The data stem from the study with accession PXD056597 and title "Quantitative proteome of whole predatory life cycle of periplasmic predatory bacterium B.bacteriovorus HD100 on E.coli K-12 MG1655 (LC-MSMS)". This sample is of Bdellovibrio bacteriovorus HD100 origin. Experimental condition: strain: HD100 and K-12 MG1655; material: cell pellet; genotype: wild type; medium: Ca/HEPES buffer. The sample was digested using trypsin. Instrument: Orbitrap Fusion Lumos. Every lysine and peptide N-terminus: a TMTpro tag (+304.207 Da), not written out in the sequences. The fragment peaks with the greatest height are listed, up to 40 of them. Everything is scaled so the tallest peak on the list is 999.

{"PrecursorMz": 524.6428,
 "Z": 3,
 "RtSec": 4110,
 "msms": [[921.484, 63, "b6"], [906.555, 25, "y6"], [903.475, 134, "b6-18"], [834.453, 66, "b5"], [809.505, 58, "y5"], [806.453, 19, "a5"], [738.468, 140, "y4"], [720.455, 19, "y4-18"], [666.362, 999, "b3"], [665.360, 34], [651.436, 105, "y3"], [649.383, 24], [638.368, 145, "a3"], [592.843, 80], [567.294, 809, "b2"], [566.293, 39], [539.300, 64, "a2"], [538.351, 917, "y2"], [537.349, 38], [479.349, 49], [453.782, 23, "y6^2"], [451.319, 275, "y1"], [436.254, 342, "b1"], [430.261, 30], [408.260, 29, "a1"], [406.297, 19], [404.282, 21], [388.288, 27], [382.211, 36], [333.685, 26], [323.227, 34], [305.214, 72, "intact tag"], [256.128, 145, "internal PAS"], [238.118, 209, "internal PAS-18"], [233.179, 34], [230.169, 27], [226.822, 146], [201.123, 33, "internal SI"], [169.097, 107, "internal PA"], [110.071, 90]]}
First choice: MMVPASISK
Conf.: 99%
Modifications: only the fixed ones | Calculated mass: 1570.9072 Da | Source protein: D-Ala-D-Ala carboxypeptidase 3 (S13) family (dacB, Q6MIC0) | Species: Bdellovibrio bacteriovorus | Observed mass: 1570.907 Da | Order not shown by the fragments: none